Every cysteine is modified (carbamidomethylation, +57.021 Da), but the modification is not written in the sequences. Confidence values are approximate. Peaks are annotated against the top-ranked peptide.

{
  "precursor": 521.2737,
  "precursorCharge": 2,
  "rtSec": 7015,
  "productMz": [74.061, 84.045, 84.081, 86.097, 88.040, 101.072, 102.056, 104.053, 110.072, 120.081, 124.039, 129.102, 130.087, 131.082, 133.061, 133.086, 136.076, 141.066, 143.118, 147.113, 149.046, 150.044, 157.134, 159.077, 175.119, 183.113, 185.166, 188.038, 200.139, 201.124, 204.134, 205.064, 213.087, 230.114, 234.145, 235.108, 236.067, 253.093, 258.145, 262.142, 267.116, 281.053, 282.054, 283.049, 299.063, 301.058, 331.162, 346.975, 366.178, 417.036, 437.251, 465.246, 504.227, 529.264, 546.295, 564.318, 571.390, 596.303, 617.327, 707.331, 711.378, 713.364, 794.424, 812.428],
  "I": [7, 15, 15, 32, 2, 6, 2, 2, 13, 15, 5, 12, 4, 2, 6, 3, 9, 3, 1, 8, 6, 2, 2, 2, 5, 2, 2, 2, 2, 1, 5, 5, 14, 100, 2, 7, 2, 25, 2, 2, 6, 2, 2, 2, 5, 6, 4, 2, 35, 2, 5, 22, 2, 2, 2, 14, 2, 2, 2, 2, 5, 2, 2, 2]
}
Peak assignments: 133.06 -> y1, 230.11 -> y2, 331.16 -> y3, 253.09 -> b2, 366.18 -> b3, 465.25 -> b4, 564.32 -> b5, 711.38 -> b6, 812.43 -> b7, 213.09 -> y2-NH3, 794.42 -> b7-H2O, 88.04 -> a1, 437.25 -> a4, 74.06 -> imm. T, 86.10 -> imm. L/I, 110.07 -> imm. H, 120.08 -> imm. F
Plausible peptides:
1) DHLVVFTPN (near certain, 99%)
Modifications: none | Monoisotopic mass: 1040.5291 Da | Intensity explained: 63% | Bonds covered: 7 of 8 | Specificity: one end was not made by the enzyme

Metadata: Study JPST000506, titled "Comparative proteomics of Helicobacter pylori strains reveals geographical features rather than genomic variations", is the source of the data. Proteins were digested with trypsin.